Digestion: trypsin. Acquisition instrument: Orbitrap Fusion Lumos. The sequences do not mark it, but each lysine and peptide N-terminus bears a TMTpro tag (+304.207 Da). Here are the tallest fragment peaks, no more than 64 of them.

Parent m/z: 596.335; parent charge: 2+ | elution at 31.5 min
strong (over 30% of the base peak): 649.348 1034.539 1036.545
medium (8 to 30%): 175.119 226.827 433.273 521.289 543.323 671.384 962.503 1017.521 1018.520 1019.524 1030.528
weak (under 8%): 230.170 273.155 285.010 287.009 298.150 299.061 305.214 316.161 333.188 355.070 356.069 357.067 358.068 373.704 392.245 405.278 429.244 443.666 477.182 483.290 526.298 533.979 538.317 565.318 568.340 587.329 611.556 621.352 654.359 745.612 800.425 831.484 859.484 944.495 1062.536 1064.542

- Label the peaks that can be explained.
  175.119 y1, 333.188 y3, 543.323 y5, 671.384 y6, 800.425 y7, 392.245 b1, 521.289 b2, 649.348 b3, 859.484 b5, 316.161 y3-NH3, 429.244 y4-NH3, 526.298 y5-NH3, 654.359 y6-NH3, 621.352 a3, 831.484 a5, 587.329 prec-H2O^2, 305.214 cleaved tag

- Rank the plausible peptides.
  SEQPIGTR
Posterior probability: 99%

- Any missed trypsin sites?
  Zero missed sites.

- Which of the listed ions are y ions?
  y1, y3, y5, y6 and y7.

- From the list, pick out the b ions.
  b1, b2, b3 and b5.